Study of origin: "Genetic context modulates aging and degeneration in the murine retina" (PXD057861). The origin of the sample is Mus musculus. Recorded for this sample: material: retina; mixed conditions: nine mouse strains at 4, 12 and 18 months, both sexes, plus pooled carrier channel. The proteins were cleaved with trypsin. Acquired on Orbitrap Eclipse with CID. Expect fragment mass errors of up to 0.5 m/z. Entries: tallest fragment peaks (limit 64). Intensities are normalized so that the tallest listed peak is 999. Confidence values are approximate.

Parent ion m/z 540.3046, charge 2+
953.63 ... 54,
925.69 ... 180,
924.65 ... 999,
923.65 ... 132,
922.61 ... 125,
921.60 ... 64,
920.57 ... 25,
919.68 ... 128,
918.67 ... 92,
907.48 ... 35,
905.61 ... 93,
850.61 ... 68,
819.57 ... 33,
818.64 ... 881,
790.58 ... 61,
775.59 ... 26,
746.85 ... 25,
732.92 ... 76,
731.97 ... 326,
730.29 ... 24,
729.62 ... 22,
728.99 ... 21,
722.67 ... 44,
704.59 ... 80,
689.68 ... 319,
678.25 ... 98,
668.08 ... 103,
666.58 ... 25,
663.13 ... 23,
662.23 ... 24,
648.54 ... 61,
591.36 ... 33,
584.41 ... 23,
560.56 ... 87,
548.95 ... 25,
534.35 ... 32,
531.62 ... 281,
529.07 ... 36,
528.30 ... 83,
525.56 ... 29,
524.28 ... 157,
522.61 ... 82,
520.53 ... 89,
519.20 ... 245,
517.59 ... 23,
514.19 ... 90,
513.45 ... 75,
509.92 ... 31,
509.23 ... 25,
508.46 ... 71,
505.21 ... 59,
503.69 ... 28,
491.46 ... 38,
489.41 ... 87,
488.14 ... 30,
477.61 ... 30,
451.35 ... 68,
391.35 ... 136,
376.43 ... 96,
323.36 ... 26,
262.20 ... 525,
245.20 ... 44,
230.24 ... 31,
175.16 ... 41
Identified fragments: 818.64 b5, 262.20 y2, 689.68 b4, 531.62 p-H2O²⁺, 391.35 y3, 376.43 b1, 905.61 b6, 520.53 y4, 489.41 b2, 560.56 b3, 704.59 y6, 245.20 y2-NH3, 175.16 y1, 819.57 b5 13C, 591.36 y5
Ranking: {"(tmtpro)-ALAEESR": 0.90, "(tmtpro)-AELAESR": 0.10}
The evidence is split between these peptides.
Theoretical neutral mass: 1078.5943 Da
Error: +0.3 ppm
Explained intensity: 40%
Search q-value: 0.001
Species: Mus musculus
Measured neutral mass: 1078.595 Da
Order taken from the database: none